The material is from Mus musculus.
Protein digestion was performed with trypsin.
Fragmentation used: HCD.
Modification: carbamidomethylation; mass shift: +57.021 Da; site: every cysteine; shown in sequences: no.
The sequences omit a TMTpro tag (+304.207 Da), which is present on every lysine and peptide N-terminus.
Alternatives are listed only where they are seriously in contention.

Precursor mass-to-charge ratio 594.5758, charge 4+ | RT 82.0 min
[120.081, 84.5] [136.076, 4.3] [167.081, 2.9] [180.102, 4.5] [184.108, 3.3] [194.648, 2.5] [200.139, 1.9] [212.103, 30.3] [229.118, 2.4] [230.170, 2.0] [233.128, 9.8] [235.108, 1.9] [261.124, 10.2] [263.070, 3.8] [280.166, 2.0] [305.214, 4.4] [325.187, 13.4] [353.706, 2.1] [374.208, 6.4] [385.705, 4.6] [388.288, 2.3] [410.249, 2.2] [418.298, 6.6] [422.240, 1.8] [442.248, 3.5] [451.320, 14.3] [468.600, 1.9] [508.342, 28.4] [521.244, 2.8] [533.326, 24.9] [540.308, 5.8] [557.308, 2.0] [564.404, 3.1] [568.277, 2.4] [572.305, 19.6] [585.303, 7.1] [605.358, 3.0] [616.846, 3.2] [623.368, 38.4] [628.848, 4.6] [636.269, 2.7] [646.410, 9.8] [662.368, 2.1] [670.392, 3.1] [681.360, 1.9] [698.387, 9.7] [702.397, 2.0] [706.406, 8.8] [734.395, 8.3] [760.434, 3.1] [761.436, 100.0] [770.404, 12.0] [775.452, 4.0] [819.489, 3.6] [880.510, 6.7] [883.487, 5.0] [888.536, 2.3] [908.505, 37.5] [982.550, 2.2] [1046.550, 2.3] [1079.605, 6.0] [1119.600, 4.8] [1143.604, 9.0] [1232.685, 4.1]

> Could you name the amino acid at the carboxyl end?
It is lysine (K).

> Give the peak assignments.
451.320 (y1); 508.342 (y2); 623.368 (y3); 770.404 (y4); 385.705 (y4++); 883.487 (y5); 442.248 (y5++); 1046.550 (y6); 1143.604 (y7); 572.305 (y7++); 628.848 (y8++); 734.395 (y10++); 418.298 (b1); 533.326 (b2); 646.410 (b3); 761.436 (b4); 908.505 (b5); 1119.600 (b7); 1232.685 (b8); 605.358 (y3-H2O); 706.406 (y4-CH4SO); 353.706 (y4-CH4SO++); 819.489 (y5-CH4SO); 410.249 (y5-CH4SO++); 982.550 (y6-CH4SO); 1079.605 (y7-CH4SO); 540.308 (y7-CH4SO++); 702.397 (y10-CH4SO++); 880.510 (a5); 184.108 (int(PN-CO)); 212.103 (int(PN)); 229.118 (int(DL)); 233.128 (int(PY-CO)); 261.124 (int(PY)); 263.070 (int(M[Oxidation]D)); 325.187 (int(PNL)); 374.208 (int(LPY)); 422.240 (int(PNLP)); 521.244 (int(PYLM[Oxidation])); 585.303 (int(PNLPY)); 636.269 (int(PYLM[Oxidation]D)); 698.387 (int(PNLPYL)); 120.081 (immonium F); 136.076 (immonium Y); 305.214 (tag ion)

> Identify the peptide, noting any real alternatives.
{"LDLDFPNLPYLM[Oxidation]DGK": 0.99}